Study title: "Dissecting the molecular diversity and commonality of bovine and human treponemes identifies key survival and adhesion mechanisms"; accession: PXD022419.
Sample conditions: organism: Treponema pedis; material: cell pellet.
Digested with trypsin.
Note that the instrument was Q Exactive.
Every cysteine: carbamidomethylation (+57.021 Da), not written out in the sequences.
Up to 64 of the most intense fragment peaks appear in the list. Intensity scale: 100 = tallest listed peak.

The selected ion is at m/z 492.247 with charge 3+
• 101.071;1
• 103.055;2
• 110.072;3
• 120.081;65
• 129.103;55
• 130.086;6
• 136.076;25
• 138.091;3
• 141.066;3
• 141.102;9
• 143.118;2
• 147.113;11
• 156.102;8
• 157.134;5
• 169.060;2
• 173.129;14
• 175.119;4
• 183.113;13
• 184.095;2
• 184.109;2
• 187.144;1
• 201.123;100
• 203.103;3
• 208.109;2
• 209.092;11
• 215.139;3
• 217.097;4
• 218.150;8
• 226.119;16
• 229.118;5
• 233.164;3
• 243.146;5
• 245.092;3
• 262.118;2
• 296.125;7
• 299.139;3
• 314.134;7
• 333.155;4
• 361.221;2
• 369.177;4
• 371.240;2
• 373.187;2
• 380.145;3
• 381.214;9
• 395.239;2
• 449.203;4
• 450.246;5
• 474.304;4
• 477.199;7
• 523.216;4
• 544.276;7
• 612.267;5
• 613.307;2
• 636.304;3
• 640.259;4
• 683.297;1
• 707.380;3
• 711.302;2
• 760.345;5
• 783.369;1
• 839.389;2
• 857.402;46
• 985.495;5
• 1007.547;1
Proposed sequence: DLFNKPSEYYAK
Probability correct: 99%
Alternative assignments: none in contention
Modified residues: none; Elemental formula: C69H99N15O21; Calculated mass: 1473.7140 Da; Bonds covered: 8 of 11
Annotation:
120.08  immonium F
129.10  y1-H2O
130.09  y1-NH3
136.08  immonium Y
147.11  y1
201.12  a2
218.15  y2
229.12  b2
243.15  int(NK)
262.12  int(FN)
296.13  int(PSE-H2O)
314.13  int(PSE)
380.15  int(SEY)
381.21  y3
477.20  int(PSEY)
544.28  y4
640.26  int(PSEYY)
711.30  int(PSEYYA)
760.35  y6
839.39  y7-H2O
857.40  y7
985.50  y8